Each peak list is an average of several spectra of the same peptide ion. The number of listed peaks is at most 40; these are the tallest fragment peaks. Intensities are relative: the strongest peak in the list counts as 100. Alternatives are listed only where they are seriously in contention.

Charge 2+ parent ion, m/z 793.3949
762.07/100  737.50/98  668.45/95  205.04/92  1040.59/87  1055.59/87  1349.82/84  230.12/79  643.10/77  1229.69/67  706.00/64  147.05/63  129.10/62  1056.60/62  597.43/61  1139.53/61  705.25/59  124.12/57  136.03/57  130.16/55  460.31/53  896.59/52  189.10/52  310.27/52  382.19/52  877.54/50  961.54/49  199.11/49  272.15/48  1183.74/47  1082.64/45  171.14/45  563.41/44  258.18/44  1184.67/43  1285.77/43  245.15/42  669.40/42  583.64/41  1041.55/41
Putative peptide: MGITQC(cam)NIAHALEK (prob. 99%)
Mods: carbamidomethylation on C6 | Formula: C66H112N20O21S2 | Monoisotopic mass: 1584.7752 Da | Bonds covered: 8 of 13 | Residues the ladder does not order: M1-G2, C6-I8, A11-E13
Identified fragments:
762.07/100[unassigned]  737.50/98[unassigned]  668.45/95[y6]  205.04/92[unassigned]  1040.59/87[unassigned]  1055.59/87[y9]  1349.82/84[unassigned]  230.12/79[unassigned]  643.10/77[y11^2]  1229.69/67[unassigned]  706.00/64[unassigned]  147.05/63[y1]  129.10/62[y1-H2O]  1056.60/62[y9 iso1]  597.43/61[y5]  1139.53/61[unassigned]  705.25/59[unassigned]  124.12/57[unassigned]  136.03/57[unassigned]  130.16/55[unassigned]  460.31/53[y4]  896.59/52[unassigned]  189.10/52[b2]  310.27/52[unassigned]  382.19/52[unassigned]  877.54/50[unassigned]  961.54/49[unassigned]  199.11/49[unassigned]  272.15/48[unassigned]  1183.74/47[y10]  1082.64/45[unassigned]  171.14/45[b2-H2O]  563.41/44[unassigned]  258.18/44[unassigned]  1184.67/43[y10 iso1]  1285.77/43[unassigned]  245.15/42[unassigned]  669.40/42[y6 iso1]  583.64/41[unassigned]  1041.55/41[unassigned]

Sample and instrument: Organism(s): Zea mays. Fragmentation technique: HCD. Low-resolution MS/MS; allow 0.5 m/z on fragment masses.